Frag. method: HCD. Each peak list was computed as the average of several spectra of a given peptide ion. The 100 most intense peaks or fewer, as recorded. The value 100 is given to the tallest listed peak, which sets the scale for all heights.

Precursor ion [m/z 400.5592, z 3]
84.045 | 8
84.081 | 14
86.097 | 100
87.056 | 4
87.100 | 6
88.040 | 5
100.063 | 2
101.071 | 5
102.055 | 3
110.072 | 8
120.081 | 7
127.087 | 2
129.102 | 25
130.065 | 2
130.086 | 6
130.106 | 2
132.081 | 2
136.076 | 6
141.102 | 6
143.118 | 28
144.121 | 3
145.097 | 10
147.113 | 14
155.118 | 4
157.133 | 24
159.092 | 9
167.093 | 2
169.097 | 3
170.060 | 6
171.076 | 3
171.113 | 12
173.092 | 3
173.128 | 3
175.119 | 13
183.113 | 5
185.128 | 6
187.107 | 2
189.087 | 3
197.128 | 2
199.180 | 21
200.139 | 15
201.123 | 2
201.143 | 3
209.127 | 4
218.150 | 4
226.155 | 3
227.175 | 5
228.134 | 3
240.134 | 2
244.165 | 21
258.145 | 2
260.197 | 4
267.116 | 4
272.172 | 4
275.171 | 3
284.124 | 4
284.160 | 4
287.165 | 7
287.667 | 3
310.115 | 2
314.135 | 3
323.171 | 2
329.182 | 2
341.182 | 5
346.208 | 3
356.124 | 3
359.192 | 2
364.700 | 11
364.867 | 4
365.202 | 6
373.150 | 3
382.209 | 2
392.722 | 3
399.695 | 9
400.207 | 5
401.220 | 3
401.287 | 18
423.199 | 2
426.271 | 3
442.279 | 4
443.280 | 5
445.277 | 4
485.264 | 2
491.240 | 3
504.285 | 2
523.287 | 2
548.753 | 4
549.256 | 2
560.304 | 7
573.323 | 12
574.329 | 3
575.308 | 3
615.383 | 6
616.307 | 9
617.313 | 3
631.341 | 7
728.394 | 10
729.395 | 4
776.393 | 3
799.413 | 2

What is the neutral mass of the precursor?
1198.656 Da, obtained as 3 × (m/z − 1.00728).

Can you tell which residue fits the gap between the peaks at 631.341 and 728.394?
With a residue mass of 97.053, proline (P) matches the gap of 97.053.

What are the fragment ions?
y1 +K 147.113, y2 +A 218.150, y3 +Q 346.208, y4 +V 445.277, y5 +D 560.304, y6 +A 631.341, y7 +P 728.394, y7^2+ 364.700, b2 +AV 171.113, b3 +S 258.145, b4 +T 359.192, y1-H2O 129.102, y1-NH3 130.086, y2-H2O 200.139, y2-NH3 201.123, y3-NH3 329.182, b3-H2O 240.134, b4-H2O 341.182, a2 143.118, int(PAD) 284.124, immonium Q-NH3 84.045, immonium K-NH3 84.081, immonium L/I 86.097, immonium D 88.040, immonium Q 101.071, immonium L/I iso1 87.100, y1-H2O iso1 130.106, a2 iso1 144.121, y2-H2O iso1 201.143, y7^2+ iso1 365.202, y7 iso1 729.395

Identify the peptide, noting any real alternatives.
AVSTLPADVQAK
Confidence: 99%